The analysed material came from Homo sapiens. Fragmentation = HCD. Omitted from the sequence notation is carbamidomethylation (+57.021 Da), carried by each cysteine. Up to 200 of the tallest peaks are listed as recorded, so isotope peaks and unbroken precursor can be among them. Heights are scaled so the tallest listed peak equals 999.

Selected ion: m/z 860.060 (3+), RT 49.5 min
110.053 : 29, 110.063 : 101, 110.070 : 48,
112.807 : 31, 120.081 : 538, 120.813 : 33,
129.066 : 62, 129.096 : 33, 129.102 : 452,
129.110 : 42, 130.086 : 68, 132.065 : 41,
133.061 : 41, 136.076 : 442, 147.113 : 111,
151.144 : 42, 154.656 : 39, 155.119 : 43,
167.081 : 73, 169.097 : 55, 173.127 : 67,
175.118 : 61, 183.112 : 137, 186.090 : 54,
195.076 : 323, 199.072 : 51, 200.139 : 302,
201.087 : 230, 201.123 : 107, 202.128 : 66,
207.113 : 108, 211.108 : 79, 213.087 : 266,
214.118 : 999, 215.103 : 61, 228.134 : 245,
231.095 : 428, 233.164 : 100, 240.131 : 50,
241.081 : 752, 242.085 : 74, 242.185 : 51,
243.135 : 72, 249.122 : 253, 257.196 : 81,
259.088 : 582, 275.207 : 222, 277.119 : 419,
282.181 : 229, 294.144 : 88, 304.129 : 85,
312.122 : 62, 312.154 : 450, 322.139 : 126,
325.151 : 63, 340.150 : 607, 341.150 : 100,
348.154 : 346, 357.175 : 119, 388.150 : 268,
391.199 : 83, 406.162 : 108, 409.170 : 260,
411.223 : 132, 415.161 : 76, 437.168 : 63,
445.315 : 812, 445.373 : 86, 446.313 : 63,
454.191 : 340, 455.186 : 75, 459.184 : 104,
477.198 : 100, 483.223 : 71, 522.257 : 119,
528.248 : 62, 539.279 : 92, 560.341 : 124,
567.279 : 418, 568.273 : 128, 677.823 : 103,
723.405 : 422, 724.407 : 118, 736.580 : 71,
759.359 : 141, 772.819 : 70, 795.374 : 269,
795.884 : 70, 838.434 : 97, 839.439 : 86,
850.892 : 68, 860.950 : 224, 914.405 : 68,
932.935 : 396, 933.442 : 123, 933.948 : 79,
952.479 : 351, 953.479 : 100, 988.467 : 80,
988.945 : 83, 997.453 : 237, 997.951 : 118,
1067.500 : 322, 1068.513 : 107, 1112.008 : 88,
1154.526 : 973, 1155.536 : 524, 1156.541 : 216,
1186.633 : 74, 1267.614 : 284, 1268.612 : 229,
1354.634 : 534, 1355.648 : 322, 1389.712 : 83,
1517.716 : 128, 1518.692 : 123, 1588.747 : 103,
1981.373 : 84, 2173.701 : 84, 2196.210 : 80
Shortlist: {"EEVNIEFEAYSLSDNDYDGIKK": "90%"}
Mods: none
Formula: C113H168N26O43
Matched intensity: 73%
Taxon: Homo sapiens
Neutral mass: 2577.158 Da
Order not shown by the fragments: V3-I5, F7-E8, G19-I20
Assignments:
- 120.081: Imm-F
- 129.102: y1-H2O
- 130.086: y1-NH3
- 136.076: Imm-Y
- 147.113: y1
- 173.127: SL-CO internal
- 183.112: SL-H2O internal
- 200.139: NI-CO internal
- 201.087: EA internal
- 201.123: SL internal
- 214.118: VN internal
- 228.134: NI internal
- 231.095: a2
- 241.081: b2-H2O
- 242.085: b2-H2O 13C
- 242.185: IK internal
- 243.135: IE internal
- 249.122: EF-CO internal
- 257.196: y2-H2O
- 259.088: b2
- 275.207: y2
- 277.119: EF internal
- 304.129: AYS-H2O internal
- 322.139: AYS internal
- 340.150: b3-H2O
- 348.154: FEA internal
- 357.175: NIE internal
- 388.150: EFE-H2O internal
- 406.162: EFE internal
- 445.315: y4
- 454.191: b4-H2O
- 477.198: EFEA internal
- 560.341: y5
- 567.279: b5-H2O
- 677.823: y12^2+
- 723.405: y6
- 724.407: y6 13C
- 759.359: y13^2+
- 838.434: y7
- 839.439: y7 13C
- 850.892: y15-NH3^2+
- 932.935: y16^2+
- 933.442: y16^2+ 13C
- 933.948: y16^2+ 13C2
- 952.479: y8
- 953.479: y8 13C
- 988.945: y17-NH3^2+
- 997.453: y17^2+
- 997.951: y17^2+ 13C
- 1067.500: y9
- 1154.526: y10
- 1155.536: y10 13C
- 1156.541: y10 13C2
- 1267.614: y11
- 1268.612: y11 13C
- 1354.634: y12
- 1355.648: y12 13C
- 1517.716: y13
- 1588.747: y14